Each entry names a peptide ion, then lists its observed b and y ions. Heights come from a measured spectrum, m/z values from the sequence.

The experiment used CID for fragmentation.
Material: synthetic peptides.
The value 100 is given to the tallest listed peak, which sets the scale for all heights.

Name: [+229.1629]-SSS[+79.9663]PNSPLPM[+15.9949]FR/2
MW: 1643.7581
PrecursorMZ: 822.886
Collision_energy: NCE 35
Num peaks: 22
317.202 5 b1
322.187 1 y2
388.710 1 y6²⁺
404.234 5 b2
432.226 1 y7²⁺
469.223 1 y3
489.247 4 y8²⁺
566.276 17 y4
571.233 8 b3
664.789 2 y11²⁺
668.285 3 b4
679.360 5 y5
776.412 30 y6
782.328 84 b5
863.444 11 y7
869.360 5 b6
966.413 2 b7
977.487 2 y8
1074.540 100 y9
1079.497 17 b8
1328.570 2 y11
1470.654 4 b11

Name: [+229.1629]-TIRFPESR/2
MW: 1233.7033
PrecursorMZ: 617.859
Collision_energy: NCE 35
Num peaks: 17
175.119 1 y1
244.627 3 y4²⁺
262.151 62 y2
331.218 3 b1
422.766 1 b5²⁺
444.302 2 b2
452.754 2 y7²⁺
487.287 8 b6²⁺
488.246 8 y4
530.803 13 b7²⁺
600.403 44 b3
635.315 7 y5
747.471 7 b4
844.524 2 b5
904.500 2 y7
973.567 100 b6
1060.599 11 b7

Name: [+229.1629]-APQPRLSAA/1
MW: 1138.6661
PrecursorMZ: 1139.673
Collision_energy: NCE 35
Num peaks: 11
398.260 3 b2
517.309 3 y5
526.319 61 b3
614.362 58 y6
623.371 3 b4
742.421 3 y7
779.473 66 b5
839.473 77 y8
892.557 22 b6
979.589 29 b7
1050.626 100 b8

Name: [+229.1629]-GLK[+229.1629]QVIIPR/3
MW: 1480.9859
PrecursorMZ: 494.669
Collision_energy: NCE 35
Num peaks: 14
175.119 12 y1
272.172 12 y2
287.192 2 b1
379.270 23 b3²⁺
385.256 6 y3
400.276 4 b2
443.300 75 b4²⁺
541.866 12 y7²⁺
549.376 100 b6²⁺
597.408 10 y5
598.408 12 y8²⁺
605.918 81 b7²⁺
654.444 23 b8²⁺
725.467 6 y6

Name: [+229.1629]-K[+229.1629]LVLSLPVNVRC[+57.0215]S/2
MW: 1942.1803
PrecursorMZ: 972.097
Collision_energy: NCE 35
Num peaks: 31
422.182 4 y3
516.269 1 y9²⁺
521.250 6 y4
556.894 16 b6²⁺
572.811 1 y10²⁺
587.428 70 b1
605.420 6 b7²⁺
622.345 1 y11²⁺
635.293 10 y5
654.955 8 b8²⁺
678.887 1 y12²⁺
700.512 46 b2
711.976 26 b9²⁺
734.361 6 y6
761.510 11 b10²⁺
799.581 63 b3
831.414 100 y7
839.561 62 b11²⁺
912.665 51 b4
919.576 31 b12²⁺
944.498 49 y8
999.697 43 b5
1031.530 49 y9
1112.781 47 b6
1144.614 54 y10
1209.833 4 b7
1243.683 38 y11
1308.902 12 b8
1356.767 54 y12
1422.945 8 b9
1522.013 6 b10

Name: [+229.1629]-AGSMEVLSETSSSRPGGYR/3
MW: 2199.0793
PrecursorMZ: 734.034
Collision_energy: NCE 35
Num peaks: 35
301.207 10 b1
338.182 3 y2
358.229 5 b2
395.204 3 y3
396.709 2 y7²⁺
440.225 3 y8²⁺
445.261 16 b3
452.225 2 y4
483.741 2 y9²⁺
534.265 71 y10²⁺
549.278 87 y5
576.301 19 b4
598.786 2 y11²⁺
642.302 10 y12²⁺
698.844 19 y13²⁺
705.344 100 b5
792.411 2 y7
804.412 84 b6
812.900 16 y15²⁺
826.412 66 b14²⁺
874.938 2 b15²⁺
879.443 16 y8
903.449 5 b16²⁺
917.496 34 b7
921.936 5 y17²⁺
931.959 8 b17²⁺
950.447 65 y18²⁺
966.475 2 y9
1004.528 19 b8
1013.491 34 b18²⁺
1067.523 3 y10
1133.571 16 b9
1234.619 2 b10
1321.651 2 b11
1495.715 2 b13

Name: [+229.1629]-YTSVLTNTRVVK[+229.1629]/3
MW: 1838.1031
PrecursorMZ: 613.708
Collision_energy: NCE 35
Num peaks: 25
188.642 1 y1²⁺
365.760 6 y4²⁺
376.276 21 y1
393.234 9 b1
416.284 5 y5²⁺
473.306 5 y6²⁺
475.344 23 y2
494.281 4 b2
523.830 5 y7²⁺
574.413 25 y3
580.372 6 y8²⁺
581.313 100 b3
629.906 5 y9²⁺
633.356 16 b9²⁺
673.422 6 y10²⁺
680.382 15 b4
682.890 6 b10²⁺
723.946 41 y11²⁺
730.514 2 y4
732.425 11 b11²⁺
793.466 16 b5
894.513 7 b6
945.604 1 y6
1008.556 2 b7
1046.652 1 y7

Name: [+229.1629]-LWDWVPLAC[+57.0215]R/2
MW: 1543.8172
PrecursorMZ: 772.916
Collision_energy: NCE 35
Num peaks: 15
343.254 15 b1
406.187 2 y3
529.334 9 b2
616.324 31 y5
644.361 98 b3
715.392 10 y6
830.440 21 b4
901.471 100 y7
929.508 40 b5
1016.498 16 y8
1026.561 1 b6
1139.645 4 b7
1202.578 25 y9
1210.682 3 b8
1370.713 3 b9

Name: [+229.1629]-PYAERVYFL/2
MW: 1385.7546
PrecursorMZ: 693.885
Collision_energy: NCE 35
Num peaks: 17
279.170 13 y2
423.737 59 b5²⁺
442.234 1 y3
473.271 22 b6²⁺
490.286 27 b2
541.302 38 y4
554.803 91 b7²⁺
561.323 43 b3
628.337 100 b8²⁺
697.403 22 y5
826.446 12 y6
846.467 7 b5
897.483 24 y7
945.536 6 b6
1060.546 17 y8
1108.599 16 b7
1255.667 3 b8

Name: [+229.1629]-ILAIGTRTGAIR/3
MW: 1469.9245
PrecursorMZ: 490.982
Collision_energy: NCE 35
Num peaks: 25
175.119 19 y1
288.203 1 y2
337.209 1 y6²⁺
343.254 9 b1
359.240 2 y3
387.733 2 y7²⁺
416.262 17 y4
456.338 16 b2
472.785 7 y9²⁺
477.819 21 b7²⁺
508.304 7 y10²⁺
517.309 32 y5
527.375 55 b3
528.342 18 b8²⁺
556.853 7 b9²⁺
564.846 35 y11²⁺
592.372 97 b10²⁺
640.460 22 b4
648.914 100 b11²⁺
673.410 2 y6
697.481 8 b5
798.529 5 b6
954.630 2 b7
1112.699 1 b9
1183.736 4 b10